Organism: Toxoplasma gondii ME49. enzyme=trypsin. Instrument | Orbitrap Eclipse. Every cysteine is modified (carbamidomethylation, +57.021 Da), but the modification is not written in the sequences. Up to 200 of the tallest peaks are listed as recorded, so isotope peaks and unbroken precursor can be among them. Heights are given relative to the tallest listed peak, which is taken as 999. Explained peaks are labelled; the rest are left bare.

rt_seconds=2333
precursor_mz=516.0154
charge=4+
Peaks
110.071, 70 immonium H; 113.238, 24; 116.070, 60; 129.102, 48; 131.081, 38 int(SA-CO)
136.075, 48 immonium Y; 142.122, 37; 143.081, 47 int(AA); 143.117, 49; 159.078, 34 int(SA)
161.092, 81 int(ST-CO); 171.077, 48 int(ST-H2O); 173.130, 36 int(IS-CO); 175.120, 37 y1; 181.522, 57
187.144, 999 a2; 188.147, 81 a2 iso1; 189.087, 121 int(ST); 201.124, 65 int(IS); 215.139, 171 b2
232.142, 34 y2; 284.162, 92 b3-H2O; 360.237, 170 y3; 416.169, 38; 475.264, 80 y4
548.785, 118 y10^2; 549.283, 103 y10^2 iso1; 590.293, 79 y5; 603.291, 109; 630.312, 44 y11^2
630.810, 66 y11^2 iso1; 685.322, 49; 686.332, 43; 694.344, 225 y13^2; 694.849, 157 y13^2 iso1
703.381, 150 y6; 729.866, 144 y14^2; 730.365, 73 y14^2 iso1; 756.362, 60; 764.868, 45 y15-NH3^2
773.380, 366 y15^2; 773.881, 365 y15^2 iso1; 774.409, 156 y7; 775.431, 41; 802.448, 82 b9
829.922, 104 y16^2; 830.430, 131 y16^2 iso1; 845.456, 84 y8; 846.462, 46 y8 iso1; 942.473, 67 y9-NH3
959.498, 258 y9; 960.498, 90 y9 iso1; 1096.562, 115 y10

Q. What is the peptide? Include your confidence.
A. TISTLSAGAYHNAAIDDKGR (prob. 99%)

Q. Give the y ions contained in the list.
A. y1, y2, y3, y4, y5, y6, y7, y8, y9, y10, y11, y13, y14, y15 and y16.

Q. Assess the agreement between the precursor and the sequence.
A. From the calculated m/z, 516.0144, an error of +1.8 ppm follows.

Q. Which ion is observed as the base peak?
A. The identity of the m/z 187.144 peak is a2: the first 2 residues (TI), charge 1+, minus CO.

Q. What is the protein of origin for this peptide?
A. Myosin H (TGME49_243250, A0A125YQD4), residues 1248 to 1267.